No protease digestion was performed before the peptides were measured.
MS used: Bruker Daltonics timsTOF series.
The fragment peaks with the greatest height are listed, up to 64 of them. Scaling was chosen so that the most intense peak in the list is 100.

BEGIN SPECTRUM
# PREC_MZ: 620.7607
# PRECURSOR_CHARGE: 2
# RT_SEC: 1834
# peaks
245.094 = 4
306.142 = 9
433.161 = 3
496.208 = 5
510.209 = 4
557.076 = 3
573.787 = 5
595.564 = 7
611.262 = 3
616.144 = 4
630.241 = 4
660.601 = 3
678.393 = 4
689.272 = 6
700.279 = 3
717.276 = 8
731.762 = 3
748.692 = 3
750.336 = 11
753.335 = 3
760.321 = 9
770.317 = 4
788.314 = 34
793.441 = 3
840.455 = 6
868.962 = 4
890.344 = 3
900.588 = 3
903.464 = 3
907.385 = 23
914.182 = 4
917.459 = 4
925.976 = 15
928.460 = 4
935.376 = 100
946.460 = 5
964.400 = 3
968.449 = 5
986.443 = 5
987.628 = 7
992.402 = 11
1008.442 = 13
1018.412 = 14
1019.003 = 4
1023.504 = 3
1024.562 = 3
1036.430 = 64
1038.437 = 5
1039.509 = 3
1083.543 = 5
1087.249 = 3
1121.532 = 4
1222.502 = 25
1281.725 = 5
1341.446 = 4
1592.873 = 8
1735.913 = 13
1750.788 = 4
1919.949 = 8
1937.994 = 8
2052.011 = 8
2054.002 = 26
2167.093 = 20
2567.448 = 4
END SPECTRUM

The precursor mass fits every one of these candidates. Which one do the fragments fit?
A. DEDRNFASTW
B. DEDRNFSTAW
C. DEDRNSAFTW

C fits best. Counting the matched b and y ions gives 5 for A, 3 for B and 7 for C.

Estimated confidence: 0.99
Peak labels:
306.142 y2
510.209 b9-NH3²⁺
611.262 y5
630.241 b5
689.272 a6
717.276 b6
760.321 a7
770.317 b7-H2O
788.314 b7
907.385 a8
935.376 b8
1008.442 a9
1018.412 b9-H2O
1036.430 b9